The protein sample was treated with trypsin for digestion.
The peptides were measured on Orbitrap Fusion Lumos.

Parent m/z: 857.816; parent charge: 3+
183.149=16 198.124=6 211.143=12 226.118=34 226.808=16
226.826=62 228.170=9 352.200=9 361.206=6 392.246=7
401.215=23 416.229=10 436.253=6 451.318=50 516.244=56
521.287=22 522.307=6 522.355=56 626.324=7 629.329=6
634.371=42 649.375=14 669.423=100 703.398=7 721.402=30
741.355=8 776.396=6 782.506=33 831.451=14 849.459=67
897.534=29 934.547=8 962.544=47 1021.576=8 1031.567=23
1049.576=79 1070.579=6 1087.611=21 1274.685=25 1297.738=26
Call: [+304.2071]-SELSQLSPQPLW[+3.9949]DIFAK[+304.2071]
Confidence in the match: probable, 90%
Molecular formula: C106[13C]14H189N23[15N]4O34
Bonds covered: 14 of 16
Marked peaks:
183.149=16[PL-CO internal] 198.124=6[PQ-CO internal] 211.143=12[PL internal] 226.118=34[PQ internal] 226.808=16[n/a]
226.826=62[n/a] 228.170=9[n/a] 352.200=9[n/a] 361.206=6[n/a] 392.246=7[b(1)]
401.215=23[PLW[+3.9949] internal] 416.229=10[n/a] 436.253=6[PQPL internal] 451.318=50[y(1)] 516.244=56[PLW[+3.9949]D internal]
521.287=22[b(2)] 522.307=6[n/a] 522.355=56[y(2)] 626.324=7[PQPLW[+3.9949] internal] 629.329=6[PLW[+3.9949]DI internal]
634.371=42[b(3)] 649.375=14[y(8)^2] 669.423=100[y(3)] 703.398=7[b(4)-H2O] 721.402=30[b(4)]
741.355=8[PQPLW[+3.9949]D internal] 776.396=6[PLW[+3.9949]DIF internal] 782.506=33[y(4)] 831.451=14[b(5)-H2O] 849.459=67[b(5)]
897.534=29[y(5)] 934.547=8[a(6)] 962.544=47[b(6)] 1021.576=8[a(7)] 1031.567=23[b(7)-H2O]
1049.576=79[b(7)] 1070.579=6[y(6)-NH3] 1087.611=21[y(6)] 1274.685=25[b(9)] 1297.738=26[y(8)]